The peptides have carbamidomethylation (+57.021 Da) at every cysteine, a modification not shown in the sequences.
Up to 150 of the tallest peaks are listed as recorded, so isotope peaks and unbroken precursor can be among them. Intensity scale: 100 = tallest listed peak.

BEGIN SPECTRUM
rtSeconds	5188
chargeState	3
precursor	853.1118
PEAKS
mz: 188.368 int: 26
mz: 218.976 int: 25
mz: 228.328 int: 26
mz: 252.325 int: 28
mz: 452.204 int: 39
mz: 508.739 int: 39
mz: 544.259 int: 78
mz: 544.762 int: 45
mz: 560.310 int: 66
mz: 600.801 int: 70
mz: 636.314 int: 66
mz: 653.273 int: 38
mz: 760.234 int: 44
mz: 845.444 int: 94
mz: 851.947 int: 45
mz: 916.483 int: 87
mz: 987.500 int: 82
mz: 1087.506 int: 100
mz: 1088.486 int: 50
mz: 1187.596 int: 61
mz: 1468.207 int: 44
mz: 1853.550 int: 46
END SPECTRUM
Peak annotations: [(560.310, "y5"), (845.444, "y8"), (916.483, "y9"), (1087.506, "b11")]
Suggested sequence: SPDSAANPYLALAVSLAAGIDGLENK (60%)
Precursor neutral mass: 2556.314 Da

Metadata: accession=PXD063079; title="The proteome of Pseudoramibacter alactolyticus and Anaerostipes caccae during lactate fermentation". Organisms in this study: Anaerostipes caccae and Pseudoramibacter alactolyticus. The sample: material: cells; time: mid-exponential phase. Digestion: trypsin. Instrument and fragmentation method: Q Exactive, HCD.